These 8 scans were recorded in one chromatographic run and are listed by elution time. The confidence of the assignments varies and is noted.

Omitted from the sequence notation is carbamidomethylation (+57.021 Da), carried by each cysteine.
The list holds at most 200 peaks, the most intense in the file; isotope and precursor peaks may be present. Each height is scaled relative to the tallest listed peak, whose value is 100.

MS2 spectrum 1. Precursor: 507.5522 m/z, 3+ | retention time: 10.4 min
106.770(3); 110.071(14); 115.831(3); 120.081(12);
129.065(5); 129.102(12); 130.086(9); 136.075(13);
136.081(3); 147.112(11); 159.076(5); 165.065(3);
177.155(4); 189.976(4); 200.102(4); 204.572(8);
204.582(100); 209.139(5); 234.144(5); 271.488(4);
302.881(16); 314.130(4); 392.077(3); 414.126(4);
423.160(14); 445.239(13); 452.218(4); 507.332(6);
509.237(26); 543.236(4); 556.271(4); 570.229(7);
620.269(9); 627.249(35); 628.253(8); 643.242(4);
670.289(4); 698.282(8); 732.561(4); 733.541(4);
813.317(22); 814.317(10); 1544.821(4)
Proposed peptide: [+26.0157]-HSGDFGADAQGAM[+15.9949]SK, 0.85
Monoisotopic mass: 1519.6362 Da | Neutral mass: 1519.635 Da
Ion assignments: 110.071 -> H immonium | 120.081 -> F immonium | 129.065 -> int GA | 129.102 -> y1-H2O+ | 130.086 -> y1-NH3+ | 147.112 -> y1+ | 200.102 -> int AQ | 234.144 -> y2+ | 314.130 -> b6++ | 423.160 -> b4+ | 445.239 -> y5-CH4SO+ | 452.218 -> y4+ | 509.237 -> y5+ | 570.229 -> b5+ | 620.269 -> y6-NH3+ | 627.249 -> b6+ | 628.253 -> b6+ M+1 | 670.289 -> y14-H2O++ | 698.282 -> b7+ | 813.317 -> b8+ | 814.317 -> b8+ M+1

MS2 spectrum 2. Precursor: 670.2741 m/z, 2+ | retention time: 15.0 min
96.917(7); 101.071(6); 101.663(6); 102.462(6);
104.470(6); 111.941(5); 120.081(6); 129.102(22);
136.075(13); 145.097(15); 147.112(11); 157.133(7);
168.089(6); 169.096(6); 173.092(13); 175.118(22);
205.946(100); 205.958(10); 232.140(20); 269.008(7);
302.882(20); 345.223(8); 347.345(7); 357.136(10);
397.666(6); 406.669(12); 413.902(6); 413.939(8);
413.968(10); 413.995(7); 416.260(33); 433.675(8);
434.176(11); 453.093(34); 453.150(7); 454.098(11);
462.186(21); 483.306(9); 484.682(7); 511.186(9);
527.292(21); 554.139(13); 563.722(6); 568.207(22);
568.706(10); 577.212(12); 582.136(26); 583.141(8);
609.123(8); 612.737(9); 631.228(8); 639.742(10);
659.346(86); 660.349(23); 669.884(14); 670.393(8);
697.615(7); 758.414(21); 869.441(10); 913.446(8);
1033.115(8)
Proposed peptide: VNADEVGGEALGR + an iron(III) ion in place of three protons (+52.911 Da) (site open), 0.90
Neutral mass: 1338.534 Da
Ion assignments: 175.118 -> y1+ | 232.140 -> y2+ | 345.223 -> y3+ | 416.260 -> y4+ | 453.093 -> b4+ | 454.098 -> b4+ M+1 | 527.292 -> y5-H2O+ | 554.139 -> a5+ | 563.722 -> y11++ | 582.136 -> b5+ | 583.141 -> b5+ M+1 | 659.346 -> y7+ | 660.349 -> y7+ M+1 | 758.414 -> y8+ | 869.441 -> y9-H2O+

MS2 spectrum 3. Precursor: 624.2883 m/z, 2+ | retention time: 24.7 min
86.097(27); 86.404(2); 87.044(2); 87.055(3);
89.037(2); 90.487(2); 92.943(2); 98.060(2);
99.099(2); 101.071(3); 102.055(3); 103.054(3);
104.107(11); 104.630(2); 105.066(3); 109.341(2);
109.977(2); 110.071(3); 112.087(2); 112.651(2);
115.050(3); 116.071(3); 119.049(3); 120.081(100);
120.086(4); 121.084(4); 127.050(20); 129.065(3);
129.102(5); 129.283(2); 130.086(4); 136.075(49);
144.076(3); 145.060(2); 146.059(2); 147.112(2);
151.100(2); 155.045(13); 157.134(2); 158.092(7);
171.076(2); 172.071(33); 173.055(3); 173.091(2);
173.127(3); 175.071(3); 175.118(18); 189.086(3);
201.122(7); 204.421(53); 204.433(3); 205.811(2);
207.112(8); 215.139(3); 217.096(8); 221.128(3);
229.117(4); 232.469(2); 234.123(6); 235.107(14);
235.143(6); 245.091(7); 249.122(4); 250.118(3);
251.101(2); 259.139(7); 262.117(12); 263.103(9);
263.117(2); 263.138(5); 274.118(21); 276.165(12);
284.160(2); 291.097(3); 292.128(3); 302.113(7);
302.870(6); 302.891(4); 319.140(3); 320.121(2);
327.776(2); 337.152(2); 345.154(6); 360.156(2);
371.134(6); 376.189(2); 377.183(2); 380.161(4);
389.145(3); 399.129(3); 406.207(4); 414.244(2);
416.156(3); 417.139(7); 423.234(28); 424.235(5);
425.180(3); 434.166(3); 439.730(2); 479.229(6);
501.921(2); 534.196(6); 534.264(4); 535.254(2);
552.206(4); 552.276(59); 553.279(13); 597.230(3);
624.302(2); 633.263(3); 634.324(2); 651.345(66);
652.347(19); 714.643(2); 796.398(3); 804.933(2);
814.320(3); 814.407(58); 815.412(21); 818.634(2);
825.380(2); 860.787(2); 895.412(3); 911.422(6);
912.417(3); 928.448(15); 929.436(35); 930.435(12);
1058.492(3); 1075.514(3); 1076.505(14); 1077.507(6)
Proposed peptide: GNFN[+0.9840]YVEFTR, 0.98
Elemental formula: C57H78N14O18 | Monoisotopic mass: 1246.5619 Da | Neutral mass: 1246.562 Da
Ion assignments: 87.055 -> N immonium | 102.055 -> E immonium | 112.087 -> R-NH3 immonium | 120.081 -> F immonium | 121.084 -> F immonium M+1 | 136.075 -> Y immonium | 144.076 -> a2+ | 155.045 -> b2-NH3+ | 158.092 -> y1-NH3+ | 172.071 -> b2+ | 175.118 -> y1+ | 201.122 -> int VE-CO | 221.128 -> int FT-CO | 229.117 -> int VE | 234.123 -> int NF-CO | 235.107 -> int FN[+0.9840]-CO | 235.143 -> int YV-CO | 249.122 -> int FT | 259.139 -> y2-NH3+ | 262.117 -> int NF | 263.103 -> int FN[+0.9840] | 263.138 -> int YV | 276.165 -> y2+ | 302.113 -> b3-NH3+ | 319.140 -> b3+ | 376.189 -> int VEF | 406.207 -> y3-NH3+ | 416.156 -> b4-H2O+ | 417.139 -> b4-NH3+ | 423.234 -> y3+ | 424.235 -> y3+ M+1 | 434.166 -> b4+ | 534.264 -> y4-H2O+ | 535.254 -> y4-NH3+ | 552.276 -> y4+ | 553.279 -> y4+ M+1 | 597.230 -> b5+ | 634.324 -> y5-NH3+ | 651.345 -> y5+ | 652.347 -> y5+ M+1 | 796.398 -> y6-H2O+ | 814.407 -> y6+ | 815.412 -> y6+ M+1 | 911.422 -> y7-H2O+ | 912.417 -> y7-H2O+ M+1 | 929.436 -> y7+ | 930.435 -> y7+ M+1 | 1058.492 -> y8-H2O+ | 1076.505 -> y8+ | 1077.507 -> y8+ M+1

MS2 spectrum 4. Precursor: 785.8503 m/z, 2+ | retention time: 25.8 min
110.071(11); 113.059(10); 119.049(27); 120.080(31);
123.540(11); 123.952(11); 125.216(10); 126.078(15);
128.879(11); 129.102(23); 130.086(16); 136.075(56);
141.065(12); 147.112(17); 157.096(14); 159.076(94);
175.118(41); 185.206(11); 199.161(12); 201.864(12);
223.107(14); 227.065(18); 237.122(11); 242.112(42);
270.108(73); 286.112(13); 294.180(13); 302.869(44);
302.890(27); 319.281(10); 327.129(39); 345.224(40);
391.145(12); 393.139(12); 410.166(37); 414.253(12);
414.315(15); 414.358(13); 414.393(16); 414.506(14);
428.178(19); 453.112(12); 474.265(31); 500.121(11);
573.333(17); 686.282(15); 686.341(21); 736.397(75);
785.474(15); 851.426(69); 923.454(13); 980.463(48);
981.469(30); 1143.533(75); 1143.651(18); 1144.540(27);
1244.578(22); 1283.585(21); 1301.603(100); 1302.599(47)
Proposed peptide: [+26.0157]-DQGTYEDYVEGLR, 0.85
Monoisotopic mass: 1569.6947 Da | Neutral mass: 1569.686 Da
Ion assignments: 136.075 -> Y immonium | 141.065 -> int GT-H2O | 159.076 -> int GT | 175.118 -> y1+ | 242.112 -> a2+ | 270.108 -> b2+ | 327.129 -> b3+ | 345.224 -> y3+ | 410.166 -> b4-H2O+ | 428.178 -> b4+ | 474.265 -> y4+ | 573.333 -> y5+ | 736.397 -> y6+ | 851.426 -> y7+ | 980.463 -> y8+ | 981.469 -> y8+ M+1 | 1143.533 -> y9+ | 1144.540 -> y9+ M+1 | 1244.578 -> y10+ | 1283.585 -> y11-H2O+ | 1301.603 -> y11+ | 1302.599 -> y11+ M+1

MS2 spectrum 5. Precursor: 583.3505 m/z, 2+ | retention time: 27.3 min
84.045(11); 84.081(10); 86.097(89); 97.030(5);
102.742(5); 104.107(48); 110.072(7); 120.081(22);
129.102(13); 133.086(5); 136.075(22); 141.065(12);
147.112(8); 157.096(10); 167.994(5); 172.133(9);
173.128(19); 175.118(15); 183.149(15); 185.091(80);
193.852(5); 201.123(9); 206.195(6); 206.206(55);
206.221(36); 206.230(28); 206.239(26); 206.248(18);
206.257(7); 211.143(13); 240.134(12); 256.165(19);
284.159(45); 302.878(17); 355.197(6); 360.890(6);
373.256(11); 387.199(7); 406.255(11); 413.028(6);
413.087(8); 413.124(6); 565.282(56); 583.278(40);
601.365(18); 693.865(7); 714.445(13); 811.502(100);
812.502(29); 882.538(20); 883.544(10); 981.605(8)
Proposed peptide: [+26.0157]-TGVAPIIDVVR, 0.70
Neutral mass: 1164.686 Da
Ion assignments: 86.097 -> L/I immonium | 157.096 -> a2+ | 175.118 -> y1+ | 183.149 -> int PI-CO | 185.091 -> b2+ | 211.143 -> int PI | 256.165 -> a3+ | 284.159 -> b3+ | 355.197 -> b4+ | 373.256 -> y3+ | 406.255 -> y7++ | 601.365 -> y5+ | 714.445 -> y6+ | 811.502 -> y7+ | 812.502 -> y7+ M+1 | 882.538 -> y8+ | 883.544 -> y8+ M+1 | 981.605 -> y9+

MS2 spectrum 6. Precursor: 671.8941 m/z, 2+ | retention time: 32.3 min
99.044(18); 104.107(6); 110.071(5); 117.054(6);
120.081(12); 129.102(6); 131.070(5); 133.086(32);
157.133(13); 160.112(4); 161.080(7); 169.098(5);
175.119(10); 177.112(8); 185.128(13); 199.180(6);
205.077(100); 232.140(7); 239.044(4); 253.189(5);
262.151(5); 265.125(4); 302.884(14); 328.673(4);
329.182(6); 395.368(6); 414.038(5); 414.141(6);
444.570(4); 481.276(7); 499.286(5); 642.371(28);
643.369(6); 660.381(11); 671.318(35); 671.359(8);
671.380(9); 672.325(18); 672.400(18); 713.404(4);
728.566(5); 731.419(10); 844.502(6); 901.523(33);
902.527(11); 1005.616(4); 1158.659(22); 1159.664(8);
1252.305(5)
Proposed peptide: IASGLGLAW[+15.9949]IIGR, 0.70
Neutral mass: 1341.774 Da
Ion assignments: 157.133 -> a2+ | 175.119 -> y1+ | 185.128 -> b2+ | 232.140 -> y2+ | 329.182 -> b4+ | 481.276 -> b6-H2O+ | 499.286 -> b6+ | 660.381 -> y5+ | 731.419 -> y6+ | 844.502 -> y7+ | 901.523 -> y8+ | 902.527 -> y8+ M+1 | 1158.659 -> y11+ | 1159.664 -> y11+ M+1

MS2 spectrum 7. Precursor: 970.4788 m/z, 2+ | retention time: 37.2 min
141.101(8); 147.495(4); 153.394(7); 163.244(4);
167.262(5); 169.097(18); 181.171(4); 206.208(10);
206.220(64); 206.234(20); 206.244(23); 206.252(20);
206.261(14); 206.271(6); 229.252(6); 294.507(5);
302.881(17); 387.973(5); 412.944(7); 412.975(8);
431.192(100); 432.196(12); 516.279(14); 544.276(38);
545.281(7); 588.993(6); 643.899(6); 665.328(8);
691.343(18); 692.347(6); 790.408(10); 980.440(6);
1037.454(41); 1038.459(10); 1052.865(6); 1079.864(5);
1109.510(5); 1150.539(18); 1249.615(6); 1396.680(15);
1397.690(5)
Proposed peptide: [+26.0157]-AAFDIFVLGAEDGCISTK, 0.40
Neutral mass: 1938.943 Da
Ion assignments: 141.101 -> a2+ | 169.097 -> b2+ | 431.192 -> b4+ | 432.196 -> b4+ M+1 | 516.279 -> a5+ | 544.276 -> b5+ | 545.281 -> b5+ M+1 | 665.328 -> y6+ | 691.343 -> b6+ | 692.347 -> b6+ M+1 | 790.408 -> b7+ | 980.440 -> y9+ | 1037.454 -> y10+ | 1038.459 -> y10+ M+1 | 1150.539 -> y11+ | 1249.615 -> y12+ | 1396.680 -> y13+ | 1397.690 -> y13+ M+1

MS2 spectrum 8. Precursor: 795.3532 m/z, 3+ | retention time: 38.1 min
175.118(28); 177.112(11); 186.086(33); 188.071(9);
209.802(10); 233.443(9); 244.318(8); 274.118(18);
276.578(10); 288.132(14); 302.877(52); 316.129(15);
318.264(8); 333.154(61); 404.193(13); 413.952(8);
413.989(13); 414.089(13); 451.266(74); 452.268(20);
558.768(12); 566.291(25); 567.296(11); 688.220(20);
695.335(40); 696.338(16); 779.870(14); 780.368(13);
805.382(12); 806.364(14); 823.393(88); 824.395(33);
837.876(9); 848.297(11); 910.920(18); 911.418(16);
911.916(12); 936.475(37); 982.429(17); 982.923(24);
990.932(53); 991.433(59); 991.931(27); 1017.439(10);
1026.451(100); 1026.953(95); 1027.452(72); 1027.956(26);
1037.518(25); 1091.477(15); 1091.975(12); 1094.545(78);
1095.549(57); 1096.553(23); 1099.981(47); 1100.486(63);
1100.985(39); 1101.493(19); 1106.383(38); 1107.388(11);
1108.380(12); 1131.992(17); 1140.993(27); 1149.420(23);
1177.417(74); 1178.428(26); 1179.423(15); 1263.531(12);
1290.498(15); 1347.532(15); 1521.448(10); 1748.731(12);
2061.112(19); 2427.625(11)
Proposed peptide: NAFACFDEEAIGTIQEDYLR and a sodium ion in place of a proton (+21.982 Da), position not fixed by the fragments, 0.90
Neutral mass: 2383.038 Da
Ion assignments: 175.118 -> y1+ | 186.086 -> b2+ | 316.129 -> b3-NH3+ | 333.154 -> b3+ | 404.193 -> b4+ | 451.266 -> y3+ | 452.268 -> y3+ M+1 | 566.291 -> y4+ | 567.296 -> y4+ M+1 | 695.335 -> y5+ | 696.338 -> y5+ M+1 | 779.870 -> y13++ | 780.368 -> y13++ M+1 | 805.382 -> y6-H2O+ | 806.364 -> y6-NH3+ | 823.393 -> y6+ | 824.395 -> y6+ M+1 | 910.920 -> y15++ | 911.418 -> y15++ M+1 | 911.916 -> y15++ M+2 | 936.475 -> y7+ | 982.429 -> y16-NH3++ | 982.923 -> y16-NH3++ M+1 | 990.932 -> y16++ | 991.433 -> y16++ M+1 | 991.931 -> y16++ M+2 | 1017.439 -> y17-H2O++ | 1026.451 -> y17++ | 1026.953 -> y17++ M+1 | 1027.452 -> y17++ M+2 | 1027.956 -> y17++ M+3 | 1037.518 -> y8+ | 1091.477 -> y18-NH3++ | 1091.975 -> y18-NH3++ M+1 | 1094.545 -> y9+ | 1095.549 -> y9+ M+1 | 1096.553 -> y9+ M+2 | 1099.981 -> y18++ | 1100.486 -> y18++ M+1 | 1100.985 -> y18++ M+2 | 1101.493 -> y18++ M+3 | 1106.383 -> b9+ | 1107.388 -> b9+ M+1 | 1149.420 -> a10+ | 1177.417 -> b10+ | 1178.428 -> b10+ M+1 | 1179.423 -> b10+ M+2 | 1290.498 -> b11+ | 1347.532 -> b12+

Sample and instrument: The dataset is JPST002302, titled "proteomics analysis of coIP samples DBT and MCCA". This sample is of Mus musculus origin. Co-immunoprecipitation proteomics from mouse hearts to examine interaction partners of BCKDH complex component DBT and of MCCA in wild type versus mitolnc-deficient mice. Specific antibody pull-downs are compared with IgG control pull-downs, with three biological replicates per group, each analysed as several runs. Conditions of this sample: genotype: wild type; treatment: anti-MCCA antibody pull-down. Digestion: trypsin. For these measurements the instrument was Q Exactive and fragmentation was done by HCD.